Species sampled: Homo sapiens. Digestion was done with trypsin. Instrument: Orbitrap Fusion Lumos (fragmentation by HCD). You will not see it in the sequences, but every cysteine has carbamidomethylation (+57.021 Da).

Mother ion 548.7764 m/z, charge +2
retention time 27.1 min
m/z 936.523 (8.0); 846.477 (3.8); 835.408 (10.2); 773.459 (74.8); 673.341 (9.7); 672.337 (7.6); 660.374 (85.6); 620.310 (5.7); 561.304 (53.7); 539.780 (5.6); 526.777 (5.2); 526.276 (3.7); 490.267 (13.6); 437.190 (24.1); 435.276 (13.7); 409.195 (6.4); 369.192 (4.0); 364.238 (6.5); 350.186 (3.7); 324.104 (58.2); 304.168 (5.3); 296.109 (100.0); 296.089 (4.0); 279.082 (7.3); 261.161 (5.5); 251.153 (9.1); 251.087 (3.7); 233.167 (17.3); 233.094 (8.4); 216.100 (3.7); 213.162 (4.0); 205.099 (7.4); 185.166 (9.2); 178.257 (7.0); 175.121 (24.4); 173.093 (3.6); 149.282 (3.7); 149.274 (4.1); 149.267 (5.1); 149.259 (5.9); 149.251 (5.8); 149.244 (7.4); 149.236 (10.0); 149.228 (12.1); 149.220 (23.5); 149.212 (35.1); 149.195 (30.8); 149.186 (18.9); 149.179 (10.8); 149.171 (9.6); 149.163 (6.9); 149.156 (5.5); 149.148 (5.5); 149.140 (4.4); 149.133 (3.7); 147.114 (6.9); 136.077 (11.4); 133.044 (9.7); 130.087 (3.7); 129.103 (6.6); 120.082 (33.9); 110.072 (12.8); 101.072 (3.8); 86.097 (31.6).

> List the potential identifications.
1) CYIVATVDR (prob. 99%)

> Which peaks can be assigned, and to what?
86.10 is immonium L/I, 133.04 is a1, 136.08 is immonium Y, 173.09 is int AT, 175.12 is y1, 185.17 is int IV-CO, 213.16 is int IV, 296.11 is a2, 324.10 is b2, 409.20 is a3, 437.19 is b3, 490.27 is y4, 539.78 is prec-H2O 2+, 561.30 is y5, 660.37 is y6, 773.46 is y7, 936.52 is y8

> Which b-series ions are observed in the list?
b2 and b3.

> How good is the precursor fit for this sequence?
The calculated m/z equals 548.7764; accordingly, the error equals 0.0 ppm.

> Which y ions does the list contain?
y1, y4, y5, y6, y7 and y8.

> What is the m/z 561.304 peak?
The peak at m/z 561.304 belongs to y5, i.e. the last 5 residues (ATVDR), charge 1+.